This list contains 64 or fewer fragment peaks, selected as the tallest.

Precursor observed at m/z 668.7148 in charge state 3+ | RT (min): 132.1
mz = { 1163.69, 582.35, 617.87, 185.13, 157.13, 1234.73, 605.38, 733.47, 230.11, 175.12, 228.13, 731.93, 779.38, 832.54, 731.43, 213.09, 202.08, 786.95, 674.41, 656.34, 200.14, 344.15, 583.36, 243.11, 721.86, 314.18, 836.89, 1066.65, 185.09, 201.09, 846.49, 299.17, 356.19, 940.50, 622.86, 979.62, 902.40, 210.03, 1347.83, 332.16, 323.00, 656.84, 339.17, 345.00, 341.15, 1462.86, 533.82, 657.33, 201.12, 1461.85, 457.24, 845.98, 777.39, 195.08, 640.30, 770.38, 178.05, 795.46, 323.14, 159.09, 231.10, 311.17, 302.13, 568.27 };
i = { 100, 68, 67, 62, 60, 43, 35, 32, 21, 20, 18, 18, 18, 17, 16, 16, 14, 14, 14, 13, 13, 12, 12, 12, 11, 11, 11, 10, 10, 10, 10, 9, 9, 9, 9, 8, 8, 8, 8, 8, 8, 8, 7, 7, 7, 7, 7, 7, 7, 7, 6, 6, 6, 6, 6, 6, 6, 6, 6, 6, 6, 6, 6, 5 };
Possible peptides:
* LAETQNIAPSFVKGFLLR [near certain, 99%]
PTMs: none | Calculated mass: 2003.1204 Da | From protein: ATP-dependent zinc metalloprotease YME1L1 (YME1L1, Q96TA2) | Position in protein: 225-242 | Species: Homo sapiens | Order not shown by the fragments: L1-A2, G14-L17
Marked peaks: y10 (1163.69), y10++ (582.35), y11++ (617.87), b2 (185.13), a2 (157.13), y11 (1234.73), y5 (605.38), y6 (733.47), int. TQ (230.11), y1 (175.12), int. NI (228.13), y13++ M+1 (731.93), y7 (832.54), y13++ (731.43), int. ET-H2O (213.09), y14-NH3++ (786.95), y12++ (674.41), int. NI-CO (200.14), int. TQN (344.15), int. QN (243.11), b3 (314.18), y9 (1066.65), int. PS (185.09), int. AE (201.09), y15++ M+1 (846.49), int. NIA (299.17), int. QNI (356.19), y8 (979.62), y12 (1347.83), int. PSF (332.16), y13 M+1 (1462.86), y9++ (533.82), b6 (657.33), y13 (1461.85), int. TQNI (457.24), y15++ (845.98), b6-NH3 (640.30), y14++ (795.46), int. ET (231.10), int. AET (302.13)

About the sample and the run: Organisms in this study: Homo sapiens and Mus musculus. The digesting enzyme was trypsin. The spectra were recorded on Q Exactive.